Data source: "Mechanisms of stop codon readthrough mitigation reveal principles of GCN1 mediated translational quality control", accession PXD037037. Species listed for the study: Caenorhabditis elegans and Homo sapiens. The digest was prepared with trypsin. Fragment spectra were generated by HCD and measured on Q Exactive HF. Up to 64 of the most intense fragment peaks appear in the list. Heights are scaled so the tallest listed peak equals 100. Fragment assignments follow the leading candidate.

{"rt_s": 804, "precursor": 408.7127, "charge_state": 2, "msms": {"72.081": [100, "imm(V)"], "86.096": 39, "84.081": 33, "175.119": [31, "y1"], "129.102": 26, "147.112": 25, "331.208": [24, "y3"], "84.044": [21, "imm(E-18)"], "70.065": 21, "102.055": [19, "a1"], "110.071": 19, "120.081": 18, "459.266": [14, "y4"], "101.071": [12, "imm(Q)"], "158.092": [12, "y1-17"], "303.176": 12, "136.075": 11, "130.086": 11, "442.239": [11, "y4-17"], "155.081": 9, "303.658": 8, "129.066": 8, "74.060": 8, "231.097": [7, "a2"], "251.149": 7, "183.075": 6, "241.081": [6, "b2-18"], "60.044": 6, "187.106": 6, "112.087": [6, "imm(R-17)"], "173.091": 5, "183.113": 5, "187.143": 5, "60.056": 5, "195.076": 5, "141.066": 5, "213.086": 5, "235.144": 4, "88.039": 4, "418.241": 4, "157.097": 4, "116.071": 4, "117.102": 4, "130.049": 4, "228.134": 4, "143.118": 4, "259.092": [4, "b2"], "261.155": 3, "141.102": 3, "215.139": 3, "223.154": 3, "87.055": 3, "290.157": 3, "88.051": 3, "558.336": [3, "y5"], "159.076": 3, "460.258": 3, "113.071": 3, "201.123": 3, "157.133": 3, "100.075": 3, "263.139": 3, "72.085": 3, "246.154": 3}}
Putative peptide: EEVQGVR
Confidence: 98%
Monoisotopic mass: 815.4137 Da
Precursor mass error: -3.5 ppm
Explained intensity: 41%
Bond coverage: 4 of 6
Source protein: ATP-dependent RNA helicase DHX33 (DHX33, Q9H6R0)
Location: 543-549
Organism: Homo sapiens
Precursor neutral mass: 815.411 Da